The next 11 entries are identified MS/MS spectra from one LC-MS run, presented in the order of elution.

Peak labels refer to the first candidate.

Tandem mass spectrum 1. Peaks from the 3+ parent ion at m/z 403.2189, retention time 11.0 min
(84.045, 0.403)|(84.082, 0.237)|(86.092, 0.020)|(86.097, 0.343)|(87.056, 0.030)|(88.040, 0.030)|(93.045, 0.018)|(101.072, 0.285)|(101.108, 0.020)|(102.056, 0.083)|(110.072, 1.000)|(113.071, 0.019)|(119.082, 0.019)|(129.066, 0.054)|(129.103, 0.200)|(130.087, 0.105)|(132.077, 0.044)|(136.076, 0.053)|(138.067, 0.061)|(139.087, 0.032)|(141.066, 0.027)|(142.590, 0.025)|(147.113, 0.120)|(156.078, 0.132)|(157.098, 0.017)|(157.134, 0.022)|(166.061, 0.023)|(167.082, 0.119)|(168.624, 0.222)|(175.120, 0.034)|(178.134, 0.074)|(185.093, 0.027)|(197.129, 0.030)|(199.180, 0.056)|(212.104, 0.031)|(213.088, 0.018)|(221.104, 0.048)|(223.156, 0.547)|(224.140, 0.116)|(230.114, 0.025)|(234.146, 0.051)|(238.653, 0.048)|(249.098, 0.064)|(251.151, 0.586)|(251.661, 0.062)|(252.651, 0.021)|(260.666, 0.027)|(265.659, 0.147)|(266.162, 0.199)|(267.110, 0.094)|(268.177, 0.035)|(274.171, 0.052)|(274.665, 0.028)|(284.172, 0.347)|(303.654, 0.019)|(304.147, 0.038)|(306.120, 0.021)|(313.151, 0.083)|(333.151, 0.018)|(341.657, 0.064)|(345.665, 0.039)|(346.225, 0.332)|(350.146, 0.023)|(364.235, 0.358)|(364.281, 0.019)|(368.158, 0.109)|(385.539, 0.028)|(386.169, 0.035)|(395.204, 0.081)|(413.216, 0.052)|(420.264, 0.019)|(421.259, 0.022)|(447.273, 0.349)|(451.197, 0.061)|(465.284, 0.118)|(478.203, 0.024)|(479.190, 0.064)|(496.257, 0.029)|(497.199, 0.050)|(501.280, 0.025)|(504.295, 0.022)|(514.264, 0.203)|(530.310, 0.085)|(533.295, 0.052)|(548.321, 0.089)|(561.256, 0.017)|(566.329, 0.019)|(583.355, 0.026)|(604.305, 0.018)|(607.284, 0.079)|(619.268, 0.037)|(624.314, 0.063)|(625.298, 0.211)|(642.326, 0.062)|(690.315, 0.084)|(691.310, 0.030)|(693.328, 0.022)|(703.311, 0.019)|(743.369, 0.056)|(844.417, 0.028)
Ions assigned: y1 (147.113) | y2 (284.172) | y2++ (142.590) | y3 (413.216) | y4 (514.264) | y5 (642.326) | y6 (743.369) | y7 (844.417) | b2 (251.151) | b3 (364.235) | b4 (465.284) | b5 (566.329) | y1-H2O (129.103) | y1-NH3 (130.087) | y2-H2O (266.162) | y3-H2O (395.204) | y4-H2O (496.257) | y5-H2O (624.314) | y5-NH3 (625.298) | y5-NH3++ (313.151) | b3-H2O (346.225) | b4-H2O (447.273) | b4-H2O++ (224.140) | b5-H2O (548.321) | b5-H2O++ (274.665) | a2 (223.156) | internal-TQ-H2O (212.104) | internal-TQ (230.114) | internal-EH-H2O (249.098) | internal-EH (267.110) | internal-TEH-H2O (350.146) | internal-TEH (368.158) | imm. E-H2O (84.045) | imm. K-NH3 (84.082) | imm. L/I (86.097) | imm. Q (101.072) | imm. K (101.108) | imm. E (102.056) | imm. H (110.072)
Candidate: HIITTQTEHK
Certainty: secure
Mass error: -0.7 ppm | Share of listed intensity explained: 72% | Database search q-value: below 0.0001

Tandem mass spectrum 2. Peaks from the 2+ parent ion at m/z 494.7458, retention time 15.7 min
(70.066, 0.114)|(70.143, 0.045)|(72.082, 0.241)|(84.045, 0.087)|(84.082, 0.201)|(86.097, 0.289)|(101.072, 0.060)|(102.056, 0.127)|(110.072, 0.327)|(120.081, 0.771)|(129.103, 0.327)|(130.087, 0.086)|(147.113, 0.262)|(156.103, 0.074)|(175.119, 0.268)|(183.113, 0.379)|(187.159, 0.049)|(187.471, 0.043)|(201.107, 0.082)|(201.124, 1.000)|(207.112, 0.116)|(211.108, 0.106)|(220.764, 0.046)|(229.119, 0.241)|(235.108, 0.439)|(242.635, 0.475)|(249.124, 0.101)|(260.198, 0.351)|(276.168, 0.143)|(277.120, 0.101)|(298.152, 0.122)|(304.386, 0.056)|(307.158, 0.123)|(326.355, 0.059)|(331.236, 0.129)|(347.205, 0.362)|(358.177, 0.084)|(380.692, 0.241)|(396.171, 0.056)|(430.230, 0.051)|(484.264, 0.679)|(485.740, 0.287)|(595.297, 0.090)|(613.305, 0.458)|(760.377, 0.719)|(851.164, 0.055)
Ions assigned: y1 (175.119) | y2 (276.168) | y3 (347.205) | y4 (484.264) | y4++ (242.635) | y5 (613.305) | y5++ (307.158) | y6 (760.377) | y6++ (380.692) | y7++ (430.230) | b2 (229.119) | y5-H2O (595.297) | y5-H2O++ (298.152) | b2-H2O (211.108) | b3-H2O (358.177) | a1 (102.056) | a2 (201.124) | prec-H2O++ (485.740) | internal-FE-CO (249.124) | internal-FE (277.120) | imm. V (72.082) | imm. E-H2O (84.045) | imm. H (110.072) | imm. F (120.081)
Candidate: EVFEHATR
Certainty: secure
Mass error: -0.4 ppm | Share of listed intensity explained: 68% | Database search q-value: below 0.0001

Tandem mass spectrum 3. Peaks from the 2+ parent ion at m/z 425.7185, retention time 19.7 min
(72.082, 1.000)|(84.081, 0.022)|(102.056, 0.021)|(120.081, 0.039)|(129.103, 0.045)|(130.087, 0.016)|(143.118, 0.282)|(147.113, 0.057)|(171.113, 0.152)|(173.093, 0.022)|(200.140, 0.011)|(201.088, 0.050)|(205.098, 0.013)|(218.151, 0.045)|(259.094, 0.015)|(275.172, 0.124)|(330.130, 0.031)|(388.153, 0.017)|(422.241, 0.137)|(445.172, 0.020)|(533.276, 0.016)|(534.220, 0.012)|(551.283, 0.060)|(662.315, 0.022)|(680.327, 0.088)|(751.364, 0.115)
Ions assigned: y1 (147.113) | y2 (218.151) | y3 (275.172) | y4 (422.241) | y5 (551.283) | y6 (680.327) | y7 (751.364) | b2 (171.113) | y1-H2O (129.103) | y1-NH3 (130.087) | y2-H2O (200.140) | y5-H2O (533.276) | y6-H2O (662.315) | a2 (143.118) | internal-AE-CO (173.093) | internal-AE (201.088) | internal-FG (205.098) | internal-EE (259.094) | internal-AEE (330.130) | imm. V (72.082) | imm. K-NH3 (84.081) | imm. E (102.056) | imm. F (120.081)
Candidate: VAEEFGAK
Certainty: secure
Mass error: -0.9 ppm | Share of listed intensity explained: 98% | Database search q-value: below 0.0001

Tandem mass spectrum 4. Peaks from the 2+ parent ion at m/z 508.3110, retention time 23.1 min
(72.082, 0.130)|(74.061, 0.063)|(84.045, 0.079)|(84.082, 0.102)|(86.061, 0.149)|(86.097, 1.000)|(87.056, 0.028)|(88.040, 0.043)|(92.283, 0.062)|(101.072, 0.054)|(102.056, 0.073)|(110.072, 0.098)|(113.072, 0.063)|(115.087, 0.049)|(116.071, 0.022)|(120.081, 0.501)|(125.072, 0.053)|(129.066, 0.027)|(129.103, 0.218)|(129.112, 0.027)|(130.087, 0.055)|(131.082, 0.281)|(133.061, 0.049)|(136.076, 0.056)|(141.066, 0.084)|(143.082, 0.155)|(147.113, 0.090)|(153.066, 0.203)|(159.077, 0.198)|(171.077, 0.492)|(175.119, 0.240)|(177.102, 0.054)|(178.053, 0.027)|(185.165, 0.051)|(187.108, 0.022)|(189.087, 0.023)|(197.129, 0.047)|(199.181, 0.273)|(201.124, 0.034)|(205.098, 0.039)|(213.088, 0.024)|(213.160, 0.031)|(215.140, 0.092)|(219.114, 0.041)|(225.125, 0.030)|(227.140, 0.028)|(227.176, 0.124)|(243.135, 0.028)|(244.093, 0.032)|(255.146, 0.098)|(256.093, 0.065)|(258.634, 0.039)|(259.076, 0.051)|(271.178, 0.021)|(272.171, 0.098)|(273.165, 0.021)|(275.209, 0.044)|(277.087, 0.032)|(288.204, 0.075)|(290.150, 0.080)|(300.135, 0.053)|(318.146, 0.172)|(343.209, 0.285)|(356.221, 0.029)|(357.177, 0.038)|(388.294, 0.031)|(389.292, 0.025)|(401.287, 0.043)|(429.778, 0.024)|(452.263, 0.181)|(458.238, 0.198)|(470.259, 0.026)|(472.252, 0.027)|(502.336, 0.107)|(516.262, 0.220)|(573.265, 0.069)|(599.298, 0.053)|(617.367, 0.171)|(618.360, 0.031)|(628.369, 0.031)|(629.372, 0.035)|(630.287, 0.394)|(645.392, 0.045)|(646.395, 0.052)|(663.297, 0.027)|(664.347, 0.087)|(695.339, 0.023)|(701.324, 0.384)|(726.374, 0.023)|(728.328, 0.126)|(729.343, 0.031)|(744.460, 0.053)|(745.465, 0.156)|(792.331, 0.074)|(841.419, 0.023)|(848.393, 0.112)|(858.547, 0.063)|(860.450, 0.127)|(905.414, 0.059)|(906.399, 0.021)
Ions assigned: y1 (147.113) | y2 (275.209) | y3 (388.294) | y5 (645.392) | y6 (744.460) | b2 (159.077) | y1-H2O (129.103) | y1-NH3 (130.087) | y5-NH3 (628.369) | b2-H2O (141.066) | a2 (131.082) | internal-VQE (357.177) | internal-IVQE (470.259) | imm. V (72.082) | imm. E-H2O (84.045) | imm. K-NH3 (84.082) | imm. L/I (86.097) | imm. Q (101.072) | imm. E (102.056)
Candidate: SAIVQELKK
Certainty: secure
Mass error: +0.1 ppm | Share of listed intensity explained: 26% | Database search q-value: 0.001

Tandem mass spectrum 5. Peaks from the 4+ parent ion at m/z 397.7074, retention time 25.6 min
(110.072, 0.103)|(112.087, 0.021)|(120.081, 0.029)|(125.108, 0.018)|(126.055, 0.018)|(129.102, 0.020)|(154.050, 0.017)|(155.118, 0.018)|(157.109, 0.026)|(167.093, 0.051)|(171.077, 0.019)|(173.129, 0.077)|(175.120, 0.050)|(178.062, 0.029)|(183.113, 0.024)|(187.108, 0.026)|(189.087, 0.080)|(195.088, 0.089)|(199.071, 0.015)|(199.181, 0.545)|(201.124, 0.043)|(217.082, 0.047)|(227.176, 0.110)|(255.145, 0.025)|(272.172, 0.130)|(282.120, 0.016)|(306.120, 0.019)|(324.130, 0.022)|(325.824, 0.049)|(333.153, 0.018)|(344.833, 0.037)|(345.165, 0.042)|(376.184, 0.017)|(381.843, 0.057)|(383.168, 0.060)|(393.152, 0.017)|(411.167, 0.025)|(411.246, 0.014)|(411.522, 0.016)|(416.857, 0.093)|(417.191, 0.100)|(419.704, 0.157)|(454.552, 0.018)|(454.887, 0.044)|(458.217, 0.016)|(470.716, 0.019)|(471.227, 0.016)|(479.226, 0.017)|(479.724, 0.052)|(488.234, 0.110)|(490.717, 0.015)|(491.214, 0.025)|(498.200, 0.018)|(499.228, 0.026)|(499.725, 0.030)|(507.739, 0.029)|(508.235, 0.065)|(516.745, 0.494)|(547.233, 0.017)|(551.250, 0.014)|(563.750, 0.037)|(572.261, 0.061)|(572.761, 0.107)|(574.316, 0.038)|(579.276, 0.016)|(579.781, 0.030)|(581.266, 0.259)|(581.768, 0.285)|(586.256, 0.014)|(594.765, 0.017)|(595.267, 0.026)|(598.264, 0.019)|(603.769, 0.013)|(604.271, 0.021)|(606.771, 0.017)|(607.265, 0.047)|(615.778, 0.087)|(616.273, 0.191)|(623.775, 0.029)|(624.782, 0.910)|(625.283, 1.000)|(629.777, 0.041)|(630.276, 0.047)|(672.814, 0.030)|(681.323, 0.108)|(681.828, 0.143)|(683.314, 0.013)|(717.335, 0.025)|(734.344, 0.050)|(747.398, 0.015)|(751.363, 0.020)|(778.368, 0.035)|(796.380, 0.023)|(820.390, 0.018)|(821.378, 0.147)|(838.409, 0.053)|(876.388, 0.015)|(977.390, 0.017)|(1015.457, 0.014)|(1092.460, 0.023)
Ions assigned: y1 (175.120) | y2 (272.172) | y5 (751.363) | y5++ (376.184) | y6 (838.409) | y6++ (419.704) | y7++ (488.234) | y7+++ (325.824) | y8++ (516.745) | y8+++ (344.833) | y9++ (581.266) | y10++ (624.782) | y10+++ (416.857) | y11++ (681.323) | y11+++ (454.552) | b2 (227.176) | y1-H2O (157.109) | y2-NH3 (255.145) | y3-NH3 (411.246) | y4-NH3 (574.316) | y5-NH3 (734.344) | y6-H2O (820.390) | y6-NH3 (821.378) | y7-H2O++ (479.226) | y7-NH3++ (479.724) | y8-NH3 (1015.457) | y8-H2O++ (507.739) | y8-NH3++ (508.235) | y9-H2O++ (572.261) | y10-H2O++ (615.778) | y10-NH3++ (616.273) | y11-NH3++ (672.814) | a2 (199.181) | internal-GH-CO (167.093) | internal-LS-CO (173.129) | internal-LS-H2O (183.113) | internal-SE-CO (189.087) | internal-GH (195.088) | internal-SE-H2O (199.071) | internal-LS (201.124) | internal-SE (217.082) | internal-GHS (282.120) | internal-EGH-H2O (306.120) | internal-EGH (324.130) | internal-SEGH (411.167) | imm. H (110.072) | imm. R-NH3 (112.087) | y8+++ 13C (345.165) | y10+++ 13C (417.191) | y9++ 13C (581.768) | y10++ 13C (625.283) | y11++ 13C (681.828)
Candidate: LLLSEGHSC(cam)YRPR
Certainty: secure
Mass error: +1.1 ppm | Share of listed intensity explained: 83% | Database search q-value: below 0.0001

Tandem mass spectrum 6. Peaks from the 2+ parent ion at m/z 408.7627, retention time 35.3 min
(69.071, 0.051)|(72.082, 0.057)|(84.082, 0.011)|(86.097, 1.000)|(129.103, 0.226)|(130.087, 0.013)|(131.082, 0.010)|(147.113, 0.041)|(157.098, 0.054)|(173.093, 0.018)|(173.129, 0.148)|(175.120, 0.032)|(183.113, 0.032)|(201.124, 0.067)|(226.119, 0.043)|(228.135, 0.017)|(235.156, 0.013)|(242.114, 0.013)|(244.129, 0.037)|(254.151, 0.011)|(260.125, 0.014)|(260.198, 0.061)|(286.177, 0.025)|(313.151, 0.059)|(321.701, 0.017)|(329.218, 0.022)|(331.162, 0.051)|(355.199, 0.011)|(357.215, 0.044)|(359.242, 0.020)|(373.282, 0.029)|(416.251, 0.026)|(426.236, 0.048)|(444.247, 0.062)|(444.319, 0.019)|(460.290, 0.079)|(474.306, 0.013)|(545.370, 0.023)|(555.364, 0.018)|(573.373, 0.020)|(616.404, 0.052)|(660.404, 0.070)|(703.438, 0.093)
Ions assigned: y1 (147.113) | y2 (260.198) | y3 (373.282) | y4 (444.319) | y5 (545.370) | y6 (616.404) | y7 (703.438) | b2 (201.124) | b5 (444.247) | y1-H2O (129.103) | y1-NH3 (130.087) | b2-H2O (183.113) | b3-H2O (254.151) | b4-H2O (355.199) | b5-H2O (426.236) | a2 (173.129) | a5 (416.251) | internal-AT (173.093) | internal-ATA-H2O (226.119) | internal-SAT-H2O (242.114) | internal-ATA (244.129) | internal-SAT (260.125) | internal-TAL (286.177) | internal-SATA (331.162) | internal-ATAL (357.215) | imm. K-NH3 (84.082) | imm. L/I (86.097)
Candidate: ISATALIK
Certainty: secure
Mass error: -1.0 ppm | Share of listed intensity explained: 80% | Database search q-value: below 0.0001

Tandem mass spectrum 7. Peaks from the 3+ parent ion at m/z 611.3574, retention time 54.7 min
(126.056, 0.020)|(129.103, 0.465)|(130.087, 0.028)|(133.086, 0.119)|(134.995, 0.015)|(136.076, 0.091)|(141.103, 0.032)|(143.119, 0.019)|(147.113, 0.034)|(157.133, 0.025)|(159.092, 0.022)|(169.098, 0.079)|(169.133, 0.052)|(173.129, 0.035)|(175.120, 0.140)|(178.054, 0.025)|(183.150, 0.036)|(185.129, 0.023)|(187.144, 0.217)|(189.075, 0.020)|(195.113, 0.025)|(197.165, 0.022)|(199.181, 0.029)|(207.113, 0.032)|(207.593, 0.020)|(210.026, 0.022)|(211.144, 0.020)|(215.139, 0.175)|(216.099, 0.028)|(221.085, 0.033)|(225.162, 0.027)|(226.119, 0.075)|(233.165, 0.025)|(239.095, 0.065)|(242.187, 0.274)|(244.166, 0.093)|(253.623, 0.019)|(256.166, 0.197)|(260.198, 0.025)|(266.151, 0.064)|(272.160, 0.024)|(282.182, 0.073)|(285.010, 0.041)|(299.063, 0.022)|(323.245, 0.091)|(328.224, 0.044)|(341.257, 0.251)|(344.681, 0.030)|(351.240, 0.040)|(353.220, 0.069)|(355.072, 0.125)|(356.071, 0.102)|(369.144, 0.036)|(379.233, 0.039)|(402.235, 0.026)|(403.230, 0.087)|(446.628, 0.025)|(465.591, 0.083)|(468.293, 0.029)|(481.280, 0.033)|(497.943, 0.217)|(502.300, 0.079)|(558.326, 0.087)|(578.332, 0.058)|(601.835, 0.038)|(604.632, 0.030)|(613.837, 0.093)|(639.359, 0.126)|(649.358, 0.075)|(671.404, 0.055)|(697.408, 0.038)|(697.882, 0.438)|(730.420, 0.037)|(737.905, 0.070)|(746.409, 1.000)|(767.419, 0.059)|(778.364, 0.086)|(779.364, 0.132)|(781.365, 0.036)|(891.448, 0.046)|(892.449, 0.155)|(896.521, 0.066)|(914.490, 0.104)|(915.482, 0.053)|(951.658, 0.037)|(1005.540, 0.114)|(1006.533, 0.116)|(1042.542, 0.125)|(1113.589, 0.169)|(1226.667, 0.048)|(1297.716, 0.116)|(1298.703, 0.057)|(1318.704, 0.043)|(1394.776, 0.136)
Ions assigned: y1 (175.120) | y3 (403.230) | y4 (502.300) | y5 (639.359) | y6 (767.419) | y7 (914.490) | y8 (1042.542) | y9 (1113.589) | y10 (1226.667) | y10++ (613.837) | y11 (1297.716) | y11++ (649.358) | y12++ (697.882) | y13++ (746.409) | y13+++ (497.943) | b2 (242.187) | b3 (341.257) | y13-NH3++ (737.905) | b2-NH3 (225.162) | b3-H2O (323.245) | b4-NH3++ (211.144) | b7-H2O++ (351.240) | internal-PA-CO (141.103) | internal-AL-CO (157.133) | internal-PA (169.098) | internal-AL (185.129) | internal-PP (195.113) | internal-ALA (256.166) | internal-PPA (266.151) | internal-PAL (282.182) | internal-PALA (353.220) | internal-PPAL (379.233) | internal-PALAQ (481.280) | internal-PPALAQ (578.332)
Candidate: LKVPPALAQFQHVLDR
Certainty: secure
Mass error: +1.9 ppm | Share of listed intensity explained: 53% | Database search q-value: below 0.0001

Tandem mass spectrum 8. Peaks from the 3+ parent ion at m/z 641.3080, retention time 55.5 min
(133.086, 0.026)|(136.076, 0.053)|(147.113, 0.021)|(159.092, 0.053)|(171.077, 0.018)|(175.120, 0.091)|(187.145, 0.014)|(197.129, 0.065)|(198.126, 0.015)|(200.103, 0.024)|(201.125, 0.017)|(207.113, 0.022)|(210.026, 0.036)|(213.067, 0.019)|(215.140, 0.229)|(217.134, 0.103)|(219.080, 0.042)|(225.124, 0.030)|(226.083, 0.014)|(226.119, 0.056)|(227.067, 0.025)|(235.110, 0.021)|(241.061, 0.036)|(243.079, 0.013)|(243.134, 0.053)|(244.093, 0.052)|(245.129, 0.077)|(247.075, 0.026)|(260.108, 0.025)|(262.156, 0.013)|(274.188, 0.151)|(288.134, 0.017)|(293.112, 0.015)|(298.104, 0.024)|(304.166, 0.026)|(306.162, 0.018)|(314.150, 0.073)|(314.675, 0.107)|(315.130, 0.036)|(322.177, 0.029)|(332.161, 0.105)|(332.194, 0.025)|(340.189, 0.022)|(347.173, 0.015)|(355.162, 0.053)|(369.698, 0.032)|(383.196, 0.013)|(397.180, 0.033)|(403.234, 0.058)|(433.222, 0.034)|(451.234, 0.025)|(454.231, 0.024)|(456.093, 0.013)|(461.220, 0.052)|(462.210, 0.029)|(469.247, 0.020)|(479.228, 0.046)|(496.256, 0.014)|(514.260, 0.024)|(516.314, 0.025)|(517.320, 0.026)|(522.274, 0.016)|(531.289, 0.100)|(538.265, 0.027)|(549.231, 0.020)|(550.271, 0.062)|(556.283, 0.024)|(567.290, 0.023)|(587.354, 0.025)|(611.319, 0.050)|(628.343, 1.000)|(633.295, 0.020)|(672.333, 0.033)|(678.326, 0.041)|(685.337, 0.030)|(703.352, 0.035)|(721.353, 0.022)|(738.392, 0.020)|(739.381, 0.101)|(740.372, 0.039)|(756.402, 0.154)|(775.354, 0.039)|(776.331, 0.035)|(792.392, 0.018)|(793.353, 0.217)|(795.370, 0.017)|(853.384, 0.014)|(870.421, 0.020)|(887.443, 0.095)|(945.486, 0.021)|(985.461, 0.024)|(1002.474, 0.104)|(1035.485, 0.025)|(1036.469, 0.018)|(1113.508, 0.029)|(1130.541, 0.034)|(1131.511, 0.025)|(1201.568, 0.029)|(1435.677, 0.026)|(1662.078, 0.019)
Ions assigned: y1 (175.120) | y2 (274.188) | y3 (403.234) | y4 (531.289) | y5 (628.343) | y5++ (314.675) | y6 (756.402) | y7 (887.443) | y8 (1002.474) | y9 (1130.541) | y10 (1201.568) | y12 (1435.677) | b2 (243.134) | b3 (340.189) | b6 (721.353) | b7 (792.392) | b9 (1035.485) | y4-NH3 (514.260) | y5-NH3 (611.319) | y5-NH3++ (306.162) | y6-H2O (738.392) | y6-NH3 (739.381) | y6-H2O++ (369.698) | y7-NH3 (870.421) | y9-NH3 (1113.508) | b2-H2O (225.124) | b3-H2O (322.177) | b4-H2O (469.247) | b5-H2O (556.283) | b6-H2O (703.352) | a2 (215.140) | internal-QP-CO (198.126) | internal-AQ (200.103) | internal-FS-CO (207.113) | internal-PF-CO (217.134) | internal-DM-CO (219.080) | internal-QP (226.119) | internal-FS (235.110) | internal-QD (244.093) | internal-PF (245.129) | internal-DM (247.075) | internal-MQ (260.108) | internal-PFS-H2O (314.150) | internal-AQD (315.130) | internal-PFS (332.161) | internal-FAQ (347.173) | internal-PQE (355.162) | internal-PQEV (454.231) | internal-PFSF (479.228) | internal-PFSFA (550.271) | internal-PFSFAQ (678.326)
Candidate: ELPFSFAQDMQPQEVR
Certainty: secure
Mass error: -0.9 ppm | Share of listed intensity explained: 72% | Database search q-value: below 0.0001

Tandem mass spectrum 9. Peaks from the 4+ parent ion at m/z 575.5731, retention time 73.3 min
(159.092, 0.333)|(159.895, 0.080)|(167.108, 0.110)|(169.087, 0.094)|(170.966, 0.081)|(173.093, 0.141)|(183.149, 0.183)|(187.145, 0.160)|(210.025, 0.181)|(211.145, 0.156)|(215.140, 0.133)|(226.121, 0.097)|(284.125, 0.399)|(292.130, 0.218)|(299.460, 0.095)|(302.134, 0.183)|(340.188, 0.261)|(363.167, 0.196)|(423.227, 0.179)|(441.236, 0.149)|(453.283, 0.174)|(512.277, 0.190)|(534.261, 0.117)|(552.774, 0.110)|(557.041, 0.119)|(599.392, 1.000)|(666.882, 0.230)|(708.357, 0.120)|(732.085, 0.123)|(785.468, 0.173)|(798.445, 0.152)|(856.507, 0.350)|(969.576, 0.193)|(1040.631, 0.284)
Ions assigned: y5 (599.392) | y6 (785.468) | y7 (856.507) | y8 (969.576) | y9 (1040.631) | b2 (173.093) | b3 (302.134) | b5 (512.277) | b3-H2O (284.125) | internal-IP-CO (183.149) | internal-TL-CO (187.145) | internal-IP (211.145) | internal-TL (215.140) | internal-YQ (292.130) | internal-EIP (340.188) | internal-YQA (363.167) | internal-TEIP (441.236) | internal-PLNK (453.283) | imm. W (159.092)
Candidate: ATEIPLETLYQAIAWPLNKK
Certainty: probable
Mass error: +0.4 ppm | Share of listed intensity explained: 72% | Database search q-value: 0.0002

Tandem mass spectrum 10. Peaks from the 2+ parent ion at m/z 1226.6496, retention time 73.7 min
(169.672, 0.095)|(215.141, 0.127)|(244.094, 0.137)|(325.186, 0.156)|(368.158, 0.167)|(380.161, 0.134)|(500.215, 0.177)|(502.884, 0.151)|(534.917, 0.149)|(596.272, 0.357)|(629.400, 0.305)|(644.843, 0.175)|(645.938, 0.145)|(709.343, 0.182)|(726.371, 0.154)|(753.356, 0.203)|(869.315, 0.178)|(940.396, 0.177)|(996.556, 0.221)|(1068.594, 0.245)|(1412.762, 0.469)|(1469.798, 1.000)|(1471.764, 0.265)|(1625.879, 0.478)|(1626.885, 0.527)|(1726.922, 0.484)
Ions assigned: y6 (629.400) | y9 (996.556) | y13 (1412.762) | y16 (1625.879) | y17 (1726.922) | b2 (244.094) | b6 (500.215) | b7-NH3 (596.272) | internal-LT (215.141) | y16 13C (1626.885)
Candidate: NEGAGALLTGVGPTFAGYFLQGALK
Certainty: probable
Mass error: +2.0 ppm | Share of listed intensity explained: 48% | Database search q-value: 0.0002

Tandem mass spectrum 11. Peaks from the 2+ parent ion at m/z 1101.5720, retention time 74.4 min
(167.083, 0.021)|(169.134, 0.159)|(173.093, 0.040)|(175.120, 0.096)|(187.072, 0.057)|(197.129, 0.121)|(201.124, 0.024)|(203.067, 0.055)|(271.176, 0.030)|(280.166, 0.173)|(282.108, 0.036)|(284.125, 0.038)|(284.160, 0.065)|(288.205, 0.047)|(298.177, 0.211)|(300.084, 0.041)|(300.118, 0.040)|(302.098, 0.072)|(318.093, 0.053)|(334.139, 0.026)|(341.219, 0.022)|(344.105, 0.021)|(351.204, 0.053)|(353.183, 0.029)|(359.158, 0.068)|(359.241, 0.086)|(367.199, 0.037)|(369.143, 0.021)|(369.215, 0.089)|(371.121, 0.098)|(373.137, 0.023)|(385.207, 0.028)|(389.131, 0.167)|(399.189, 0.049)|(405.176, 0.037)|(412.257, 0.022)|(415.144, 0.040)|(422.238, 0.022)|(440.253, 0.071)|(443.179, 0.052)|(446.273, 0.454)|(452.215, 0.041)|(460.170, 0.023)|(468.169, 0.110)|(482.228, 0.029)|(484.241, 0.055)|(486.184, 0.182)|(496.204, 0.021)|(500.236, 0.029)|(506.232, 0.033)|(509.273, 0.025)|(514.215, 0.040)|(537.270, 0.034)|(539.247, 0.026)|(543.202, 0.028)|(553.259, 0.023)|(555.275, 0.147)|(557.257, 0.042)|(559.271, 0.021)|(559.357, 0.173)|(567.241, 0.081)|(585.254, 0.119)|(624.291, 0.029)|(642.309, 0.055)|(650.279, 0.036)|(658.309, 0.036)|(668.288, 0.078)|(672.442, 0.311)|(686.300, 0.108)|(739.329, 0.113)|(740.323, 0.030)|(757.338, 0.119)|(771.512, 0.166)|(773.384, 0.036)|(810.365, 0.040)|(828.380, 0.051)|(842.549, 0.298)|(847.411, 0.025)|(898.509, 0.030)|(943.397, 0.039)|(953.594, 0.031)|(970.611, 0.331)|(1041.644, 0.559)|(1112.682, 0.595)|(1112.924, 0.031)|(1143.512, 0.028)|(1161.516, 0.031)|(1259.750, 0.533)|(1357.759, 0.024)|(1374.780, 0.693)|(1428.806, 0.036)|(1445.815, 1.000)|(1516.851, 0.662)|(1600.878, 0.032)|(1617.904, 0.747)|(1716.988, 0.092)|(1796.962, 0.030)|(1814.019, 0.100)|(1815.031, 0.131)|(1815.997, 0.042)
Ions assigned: y1 (175.120) | y2 (288.205) | y3 (359.241) | y4 (446.273) | y5 (559.357) | y6 (672.442) | y7 (771.512) | y8 (842.549) | y9 (970.611) | y10 (1041.644) | y11 (1112.682) | y12 (1259.750) | y13 (1374.780) | y14 (1445.815) | y15 (1516.851) | y16 (1617.904) | y18 (1814.019) | b2 (187.072) | b3 (302.098) | b4 (389.131) | b5 (486.184) | b6 (585.254) | b7 (686.300) | b8 (757.338) | b9 (828.380) | b10 (943.397) | b12 (1161.516) | y2-NH3 (271.176) | y13-NH3 (1357.759) | y16-NH3 (1600.878) | y18-H2O++ (898.509) | b4-H2O (371.121) | b5-H2O (468.169) | b6-H2O (567.241) | b7-H2O (668.288) | b8-H2O (739.329) | b9-H2O (810.365) | a6 (557.257) | a7 (658.309) | internal-PV-CO (169.134) | internal-TA (173.093) | internal-PV (197.129) | internal-VT (201.124) | internal-DS (203.067) | internal-PVT-H2O (280.166) | internal-DSP-H2O (282.108) | internal-SPV (284.160) | internal-PVT (298.177) | internal-DDS-H2O (300.084) | internal-DSP (300.118) | internal-DDS (318.093) | internal-ADF (334.139) | internal-TAAD (359.158) | internal-PVTA (369.215) | internal-SPVT (385.207) | internal-DSPV (399.189) | internal-AADF (405.176) | internal-QAVL (412.257) | internal-DDSP (415.144) | internal-PVTAA (440.253) | internal-PVTAAD (555.275) | y18 13C (1815.031)
Candidate: ADDSPVTAADFAAQAVLISALR
Certainty: secure
Mass error: -1.5 ppm | Share of listed intensity explained: 89% | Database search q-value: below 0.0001

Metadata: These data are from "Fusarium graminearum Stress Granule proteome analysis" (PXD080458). Species sampled: Fusarium graminearum. The peptides result from digestion with trypsin. Spectra from Q Exactive.